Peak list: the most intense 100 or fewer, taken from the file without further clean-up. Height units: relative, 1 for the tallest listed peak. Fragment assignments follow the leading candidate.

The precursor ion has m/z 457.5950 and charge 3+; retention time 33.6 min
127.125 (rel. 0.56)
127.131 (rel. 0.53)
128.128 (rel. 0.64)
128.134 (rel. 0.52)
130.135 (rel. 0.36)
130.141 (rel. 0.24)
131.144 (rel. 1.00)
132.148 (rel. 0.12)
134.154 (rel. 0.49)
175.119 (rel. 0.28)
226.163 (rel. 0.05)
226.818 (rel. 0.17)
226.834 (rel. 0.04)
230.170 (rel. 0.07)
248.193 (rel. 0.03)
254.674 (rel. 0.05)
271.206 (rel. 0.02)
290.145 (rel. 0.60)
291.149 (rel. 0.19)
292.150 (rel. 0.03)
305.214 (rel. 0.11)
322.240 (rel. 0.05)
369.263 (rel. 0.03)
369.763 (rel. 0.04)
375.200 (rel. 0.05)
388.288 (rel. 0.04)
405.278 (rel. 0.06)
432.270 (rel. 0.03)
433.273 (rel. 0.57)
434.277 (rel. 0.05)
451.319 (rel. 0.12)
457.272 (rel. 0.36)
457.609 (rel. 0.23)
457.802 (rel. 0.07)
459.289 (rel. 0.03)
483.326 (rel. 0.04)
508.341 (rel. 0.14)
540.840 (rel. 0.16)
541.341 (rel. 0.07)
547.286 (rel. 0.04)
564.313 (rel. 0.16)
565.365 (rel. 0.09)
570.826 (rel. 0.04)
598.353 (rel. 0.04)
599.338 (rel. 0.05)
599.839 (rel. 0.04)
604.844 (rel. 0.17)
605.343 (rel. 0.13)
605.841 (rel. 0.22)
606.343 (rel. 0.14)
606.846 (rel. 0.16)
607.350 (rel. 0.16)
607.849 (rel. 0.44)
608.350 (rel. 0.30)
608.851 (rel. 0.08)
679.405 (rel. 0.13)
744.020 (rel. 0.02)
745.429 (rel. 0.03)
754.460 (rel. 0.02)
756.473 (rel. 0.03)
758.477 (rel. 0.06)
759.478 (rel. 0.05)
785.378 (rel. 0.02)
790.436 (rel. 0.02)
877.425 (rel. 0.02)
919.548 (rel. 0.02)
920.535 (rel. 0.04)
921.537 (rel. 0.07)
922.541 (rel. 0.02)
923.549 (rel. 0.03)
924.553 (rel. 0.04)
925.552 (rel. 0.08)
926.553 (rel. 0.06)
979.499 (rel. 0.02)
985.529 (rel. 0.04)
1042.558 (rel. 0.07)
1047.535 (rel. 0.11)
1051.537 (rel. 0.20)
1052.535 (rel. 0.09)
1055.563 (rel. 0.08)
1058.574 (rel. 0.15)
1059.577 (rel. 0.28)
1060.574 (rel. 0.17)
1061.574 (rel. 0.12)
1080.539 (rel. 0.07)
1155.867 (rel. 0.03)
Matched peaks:
- 451.319: y1 +K[TMTpro]
- 226.163: y1^2+
- 508.341: y2 +G
- 254.674: y2^2+
- 565.365: y3 +G
- 679.405: y5 +GG
- 433.273: b1 +[TMTpro]-Q
- 564.313: b2 +M
- 790.436: y6-NH3
- 547.286: b2-NH3
- 405.278: a1
- 305.214: cleaved tag
- 127.125: reporter
- 127.131: reporter
- 128.128: reporter
- 128.134: reporter
- 130.135: reporter
- 130.141: reporter
- 131.144: reporter
- 132.148: reporter
- 134.154: reporter
- 434.277: b1 13C
Assignment: [TMTpro]-QMQGGGGK[TMTpro]
Confidence in the match: 0.99
Other contenders: none
Modified residues: a TMTpro tag on the N-terminus and a TMTpro tag on K8; Elemental formula: C45[13C]14H101N13[15N]4O17S; Share of listed intensity explained: 48%; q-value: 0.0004; Measured neutral mass: 1369.763 Da; Order taken from the database: none

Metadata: Digestion of the proteins employed trypsin. Spectra from Orbitrap Fusion Lumos.